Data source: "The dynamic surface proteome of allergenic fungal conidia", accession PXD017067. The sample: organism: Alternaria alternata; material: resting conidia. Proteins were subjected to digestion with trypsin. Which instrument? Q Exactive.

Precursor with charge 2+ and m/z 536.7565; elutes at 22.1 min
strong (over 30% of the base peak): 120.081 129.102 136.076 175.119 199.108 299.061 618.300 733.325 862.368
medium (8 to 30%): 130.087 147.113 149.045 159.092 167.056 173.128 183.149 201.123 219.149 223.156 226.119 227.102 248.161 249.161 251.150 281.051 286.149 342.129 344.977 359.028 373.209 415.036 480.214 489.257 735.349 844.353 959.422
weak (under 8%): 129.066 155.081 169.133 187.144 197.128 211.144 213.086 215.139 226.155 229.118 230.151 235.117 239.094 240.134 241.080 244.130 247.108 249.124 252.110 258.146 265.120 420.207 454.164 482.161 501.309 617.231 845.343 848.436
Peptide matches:
  LPEDEWQR [0.99]
Elemental formula: C47H69N13O16
Monoisotopic mass: 1071.4985 Da
Matched intensity: 32%
Bond coverage: 6 of 7
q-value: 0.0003
Precursor neutral mass: 1071.498 Da
Specificity: one end was not made by the enzyme
Residues whose order the peaks leave open: W6-Q7
Peak labels: 159.092 = imm(W), 175.119 = y1, 183.149 = a2, 211.144 = b2, 286.149 = y2-NH3, 342.129 = int PED, 480.214 = y7(2+), 489.257 = y3, 618.300 = y4, 733.325 = y5, 844.353 = y6-H2O, 845.343 = y6-NH3, 862.368 = y6, 959.422 = y7